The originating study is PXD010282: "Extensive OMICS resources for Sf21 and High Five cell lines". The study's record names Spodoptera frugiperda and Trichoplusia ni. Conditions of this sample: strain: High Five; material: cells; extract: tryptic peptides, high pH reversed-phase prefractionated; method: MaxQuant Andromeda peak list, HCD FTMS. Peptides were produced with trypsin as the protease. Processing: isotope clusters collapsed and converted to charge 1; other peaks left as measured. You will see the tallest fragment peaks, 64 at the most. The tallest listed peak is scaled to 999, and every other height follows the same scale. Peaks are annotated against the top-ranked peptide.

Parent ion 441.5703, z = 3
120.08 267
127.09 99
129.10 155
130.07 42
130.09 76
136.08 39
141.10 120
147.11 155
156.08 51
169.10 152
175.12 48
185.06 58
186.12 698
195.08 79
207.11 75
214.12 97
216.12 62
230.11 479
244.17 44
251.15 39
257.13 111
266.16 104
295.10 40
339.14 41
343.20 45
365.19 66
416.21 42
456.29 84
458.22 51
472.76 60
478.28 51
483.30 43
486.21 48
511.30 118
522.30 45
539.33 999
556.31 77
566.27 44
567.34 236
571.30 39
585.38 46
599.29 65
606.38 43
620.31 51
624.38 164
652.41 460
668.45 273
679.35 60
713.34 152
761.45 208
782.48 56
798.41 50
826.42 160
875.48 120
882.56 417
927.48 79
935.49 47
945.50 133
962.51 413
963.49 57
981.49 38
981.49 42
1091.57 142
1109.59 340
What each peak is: 120.08 (imm(F)), 129.10 (y1-H2O), 130.09 (y1-NH3), 147.11 (y1), 186.12 (a2), 214.12 (b2), 266.16 (y2-H2O), 339.14 (int SNH), 365.19 (int NHL), 472.76 (y8-H2O^2), 478.28 (int HLNI), 486.21 (int FSNH), 511.30 (y4), 624.38 (y5), 761.45 (y6), 875.48 (y7), 945.50 (y8-NH3), 962.51 (y8), 1091.57 (y9-H2O), 1109.59 (y9)
Rank 1: NVFSNHLNIHK
Chance of being right: 99%
Alternative assignments: n/a
Modified residues: none | Elemental formula: C59H91N19O16 | Monoisotopic mass: 1321.6891 Da | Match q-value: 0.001 | Source protein: Phosphatidylinositol 5-phosphate 4-kinase type-2 alpha isoform X1 (LOC113493839, A0A7E5VHE1) | Measured neutral mass: 1321.689 Da | Stretches of unproven order: N1-V2, N8-H10